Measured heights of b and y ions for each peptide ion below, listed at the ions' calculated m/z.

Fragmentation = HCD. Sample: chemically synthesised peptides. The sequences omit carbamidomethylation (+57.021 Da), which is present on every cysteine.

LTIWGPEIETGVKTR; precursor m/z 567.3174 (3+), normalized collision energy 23
215.139 ... 160 [b2]
328.223 ... 20 [b3]
331.203 ... 10 [y6 2+]
514.302 ... 50 [b4]
560.352 ... 10 [y5]
565.314 ... 250 [y10 2+]
571.324 ... 20 [b5]
593.825 ... 799 [y11 2+]
661.399 ... 20 [y6]
686.865 ... 999 [y12 2+]
743.407 ... 420 [y13 2+]
790.442 ... 30 [y7]
793.930 ... 120 [y14 2+]
903.526 ... 10 [y8]
1186.643 ... 10 [y11]

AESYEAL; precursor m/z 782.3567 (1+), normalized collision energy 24
132.102 ... 20 [y1]
201.087 ... 60 [b2]
203.139 ... 10 [y2]
288.119 ... 80 [b3]
332.182 ... 130 [y3]
451.182 ... 330 [b4]
495.245 ... 130 [y4]
580.225 ... 759 [b5]
582.277 ... 140 [y5]
651.262 ... 999 [b6]

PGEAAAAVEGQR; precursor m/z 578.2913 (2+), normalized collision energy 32
155.081 ... 380 [b2]
175.119 ... 120 [y1]
284.124 ... 659 [b3]
355.161 ... 599 [b4]
360.199 ... 270 [y3]
426.198 ... 270 [b5]
489.242 ... 210 [y4]
497.235 ... 160 [b6]
568.273 ... 110 [b7]
588.310 ... 400 [y5]
659.347 ... 729 [y6]
667.341 ... 60 [b8]
730.384 ... 999 [y7]
796.384 ... 40 [b9]
801.421 ... 839 [y8]
872.458 ... 619 [y9]
981.464 ... 20 [b11]
1001.501 ... 250 [y10]
1058.522 ... 689 [y11]

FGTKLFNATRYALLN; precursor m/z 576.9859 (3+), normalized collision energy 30
133.061 ... 999 [y1]
205.097 ... 40 [b2]
246.145 ... 160 [y2]
306.145 ... 30 [b3]
434.240 ... 30 [b4]
547.324 ... 70 [b5]
568.814 ... 80 [b10 2+]
650.346 ... 100 [b11 2+]
685.864 ... 699 [b12 2+]
694.392 ... 40 [b6]
742.406 ... 799 [b13 2+]
749.430 ... 20 [y6]
791.441 ... 30 [y14 2+]
798.948 ... 190 [b14 2+]
808.435 ... 10 [b7]
850.478 ... 20 [y7]
879.472 ... 20 [b8]
1370.722 ... 20 [b12]
1483.806 ... 20 [b13]

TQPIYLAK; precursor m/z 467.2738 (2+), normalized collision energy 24
230.114 ... 460 [b2]
331.234 ... 10 [y3]
352.721 ... 90 [y6 2+]
494.297 ... 30 [y4]
704.434 ... 999 [y6]

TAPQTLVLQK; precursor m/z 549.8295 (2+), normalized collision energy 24
147.113 ... 20 [y1]
173.092 ... 70 [b2]
270.145 ... 10 [b3]
463.787 ... 999 [y8 2+]
499.306 ... 20 [y9 2+]
701.456 ... 40 [y6]
829.514 ... 10 [y7]
926.567 ... 100 [y8]

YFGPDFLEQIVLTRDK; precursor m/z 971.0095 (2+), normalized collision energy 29
147.113 ... 33 [y1]
311.139 ... 82 [b2]
368.160 ... 49 [b3]
418.241 ... 65 [y3]
519.289 ... 147 [y4]
580.240 ... 82 [b5]
632.373 ... 262 [y5]
681.393 ... 82 [y11 2+]
727.309 ... 33 [b6]
731.441 ... 262 [y6]
738.906 ... 16 [y12 2+]
787.433 ... 360 [y13 2+]
815.944 ... 999 [y14 2+]
840.393 ... 33 [b7]
844.525 ... 164 [y7]
889.478 ... 262 [y15 2+]
897.957 ... 33 [b15 2+]
969.435 ... 33 [b8]
972.584 ... 213 [y8]
1097.494 ... 33 [b9]
1101.626 ... 344 [y9]
1210.578 ... 49 [b10]
1214.710 ... 246 [y10]
1309.646 ... 33 [b11]
1361.779 ... 147 [y11]
1476.806 ... 49 [y12]
1573.858 ... 65 [y13]
1630.880 ... 180 [y14]

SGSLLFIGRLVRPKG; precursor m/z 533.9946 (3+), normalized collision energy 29
145.061 ... 130 [b2]
232.093 ... 150 [b3]
345.177 ... 50 [b4]
413.275 ... 20 [y7 2+]
441.785 ... 70 [y8 2+]
457.288 ... 20 [y4]
458.261 ... 30 [b5]
498.327 ... 120 [y9 2+]
556.357 ... 10 [y5]
571.861 ... 709 [y10 2+]
628.404 ... 999 [y11 2+]
669.441 ... 10 [y6]
684.946 ... 320 [y12 2+]
728.462 ... 420 [y13 2+]
756.972 ... 220 [y14 2+]

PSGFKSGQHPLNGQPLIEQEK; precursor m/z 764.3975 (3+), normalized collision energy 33
147.113 ... 265 [y1]
185.092 ... 163 [b2]
242.114 ... 143 [b3]
276.155 ... 163 [y2]
389.182 ... 61 [b4]
404.214 ... 122 [y3]
428.742 ... 41 [y7 2+]
463.728 ... 204 [b9 2+]
512.254 ... 122 [b10 2+]
533.257 ... 265 [y4]
568.796 ... 143 [b11 2+]
625.817 ... 61 [b12 2+]
646.341 ... 143 [y5]
683.372 ... 245 [y12 2+]
718.357 ... 530 [b14 2+]
789.389 ... 41 [b8]
823.426 ... 184 [b16 2+]
856.477 ... 999 [y7]
879.968 ... 143 [b17 2+]
887.958 ... 122 [y16 2+]
926.448 ... 612 [b9]
944.489 ... 61 [b18 2+]
952.005 ... 61 [y17 2+]
1041.557 ... 184 [y9]
1097.566 ... 61 [y20 2+]
1155.600 ... 245 [y10]
1268.684 ... 41 [y11]
1365.737 ... 184 [y12]

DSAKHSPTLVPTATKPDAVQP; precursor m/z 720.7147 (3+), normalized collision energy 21
116.071 ... 360 [y1]
244.129 ... 70 [y2]
469.241 ... 100 [b9 2+]
518.775 ... 999 [b10 2+]
562.801 ... 480 [y11 2+]
567.301 ... 50 [b11 2+]
612.335 ... 40 [y12 2+]
617.825 ... 30 [b12 2+]
626.289 ... 20 [b6]
653.344 ... 80 [b13 2+]
703.867 ... 10 [b14 2+]
767.915 ... 20 [b15 2+]
855.457 ... 30 [y8]
873.955 ... 20 [b17 2+]
909.473 ... 10 [b18 2+]
926.494 ... 20 [y9]
937.474 ... 30 [b9]
959.007 ... 310 [b19 2+]
1023.037 ... 789 [b20 2+]
1027.542 ... 30 [y10]
1036.542 ... 330 [b10]
1124.595 ... 320 [y11]

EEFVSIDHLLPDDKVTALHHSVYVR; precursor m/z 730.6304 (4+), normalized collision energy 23
259.092 ... 333 [b2]
380.709 ... 190 [y6 2+]
406.161 ... 190 [b3]
470.605 ... 48 [y12 3+]
505.229 ... 48 [b4]
508.948 ... 190 [y13 3+]
579.641 ... 476 [y15 3+]
591.823 ... 95 [y10 2+]
623.351 ... 95 [y5]
641.357 ... 95 [y11 2+]
698.343 ... 48 [b12 2+]
700.716 ... 95 [y18 3+]
739.059 ... 238 [y19 3+]
760.410 ... 143 [y6]
776.753 ... 190 [y20 3+]
805.764 ... 999 [y21 3+]
820.431 ... 48 [y14 2+]
838.787 ... 380 [y22 3+]
868.958 ... 476 [y15 2+]
887.810 ... 571 [y23 3+]
925.500 ... 95 [y16 2+]
1183.599 ... 95 [b10]

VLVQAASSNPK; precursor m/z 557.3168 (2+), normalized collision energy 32
147.113 ... 10 [y1]
213.160 ... 999 [b2]
244.166 ... 200 [y2]
302.158 ... 10 [y6 2+]
312.228 ... 100 [b3]
358.208 ... 70 [y3]
401.706 ... 60 [y8 2+]
440.287 ... 20 [b4]
445.241 ... 80 [y4]
451.241 ... 50 [y9 2+]
511.324 ... 20 [b5]
532.273 ... 160 [y5]
603.310 ... 300 [y6]
674.347 ... 599 [y7]
802.405 ... 370 [y8]
901.474 ... 310 [y9]
1014.558 ... 30 [y10]

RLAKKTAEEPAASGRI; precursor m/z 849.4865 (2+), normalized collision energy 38
341.230 ... 131 [b3]
432.257 ... 105 [y4]
514.298 ... 105 [b9 2+]
562.825 ... 131 [b10 2+]
597.419 ... 105 [b5]
598.343 ... 184 [b11 2+]
633.862 ... 184 [b12 2+]
671.383 ... 999 [y7]
714.894 ... 105 [y14 2+]
771.436 ... 158 [y15 2+]
783.939 ... 473 [b15 2+]
800.426 ... 315 [y8]
898.547 ... 237 [b8]
1027.589 ... 736 [b9]
1101.553 ... 421 [y11]
1195.679 ... 105 [b11]
1229.648 ... 289 [y12]
1428.781 ... 210 [y14]